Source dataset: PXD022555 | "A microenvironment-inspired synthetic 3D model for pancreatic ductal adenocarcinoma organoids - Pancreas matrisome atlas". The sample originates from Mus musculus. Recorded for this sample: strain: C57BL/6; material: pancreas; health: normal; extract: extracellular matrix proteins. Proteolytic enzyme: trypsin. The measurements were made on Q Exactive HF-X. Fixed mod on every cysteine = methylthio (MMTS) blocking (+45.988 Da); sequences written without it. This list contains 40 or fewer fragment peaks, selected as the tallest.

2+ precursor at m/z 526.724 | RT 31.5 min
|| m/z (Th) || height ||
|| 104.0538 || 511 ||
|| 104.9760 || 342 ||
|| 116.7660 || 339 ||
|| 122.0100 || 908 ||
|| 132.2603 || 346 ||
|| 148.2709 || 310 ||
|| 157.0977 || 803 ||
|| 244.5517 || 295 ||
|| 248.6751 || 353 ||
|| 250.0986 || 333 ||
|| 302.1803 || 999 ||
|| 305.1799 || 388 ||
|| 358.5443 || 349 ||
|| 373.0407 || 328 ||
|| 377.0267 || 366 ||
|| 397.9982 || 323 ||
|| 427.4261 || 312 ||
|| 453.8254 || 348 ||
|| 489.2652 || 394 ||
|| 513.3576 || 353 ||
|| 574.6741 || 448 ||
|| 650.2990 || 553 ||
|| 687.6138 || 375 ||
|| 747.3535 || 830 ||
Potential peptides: {"VGCPTEDTGK": 0.90}
Chemical formula: C41H69N11O17S2
Matched intensity: 24%
Cleavages seen: 4 of 9
Organism: Mus musculus
Order not shown by the fragments: V1-G2, T5-D7, T8-K10
Identified fragments: 305.1799 = y3; 650.2990 = y6; 747.3535 = y7; 157.0977 = b2